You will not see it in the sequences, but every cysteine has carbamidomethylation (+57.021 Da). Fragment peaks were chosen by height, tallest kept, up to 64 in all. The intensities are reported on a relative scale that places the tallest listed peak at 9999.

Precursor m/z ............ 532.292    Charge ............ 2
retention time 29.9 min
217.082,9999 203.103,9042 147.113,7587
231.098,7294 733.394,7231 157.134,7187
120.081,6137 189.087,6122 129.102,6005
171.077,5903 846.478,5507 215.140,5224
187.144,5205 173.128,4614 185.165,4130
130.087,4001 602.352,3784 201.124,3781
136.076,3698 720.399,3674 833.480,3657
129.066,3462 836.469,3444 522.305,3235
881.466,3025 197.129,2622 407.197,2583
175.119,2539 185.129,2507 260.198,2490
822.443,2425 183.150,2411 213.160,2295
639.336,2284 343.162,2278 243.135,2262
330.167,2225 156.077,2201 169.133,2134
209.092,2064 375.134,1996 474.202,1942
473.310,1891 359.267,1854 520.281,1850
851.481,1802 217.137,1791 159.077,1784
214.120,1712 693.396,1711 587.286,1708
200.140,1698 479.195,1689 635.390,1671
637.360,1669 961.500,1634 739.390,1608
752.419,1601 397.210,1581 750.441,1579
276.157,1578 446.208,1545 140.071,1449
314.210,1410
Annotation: 147.113 = y1 +K | 276.157 = y2 +E | 407.197 = y3 +M | 520.281 = y4 +I | 720.399 = y6 +SI | 833.480 = y7 +L | 231.098 = b2 +TE | 129.102 = y1-18 | 130.087 = y1-17 | 203.103 = a2
Proposed peptide: TELSIIMEK
Conf.: 99%
Not ruled out: none close
Theoretical neutral mass: 1062.5631 Da; Bond coverage: 6 of 8; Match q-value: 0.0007; Measured neutral mass: 1062.569 Da; Residues whose order the peaks leave open: T1-E2, S4-I5
Looks chimeric with: TDLMENVIK (2+), giving 217.082 = b2 | 260.198 = y2 | 330.167 = b3 | 359.267 = y3 | 473.310 = y4 | 602.352 = y5 | 733.394 = y6 | 846.478 = y7 | 961.500 = y8

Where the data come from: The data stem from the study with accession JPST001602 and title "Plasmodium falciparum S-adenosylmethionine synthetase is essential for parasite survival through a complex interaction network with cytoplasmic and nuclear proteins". The sample: organism: Plasmodium falciparum; strain: NF54; extract: streptavidin pull-down of biotinylated proteins; method: nanoLC-MS/MS Orbitrap Exploris 480 DDA positive mode. Proteolytic enzyme: trypsin. For these spectra the fragmentation method was HCD.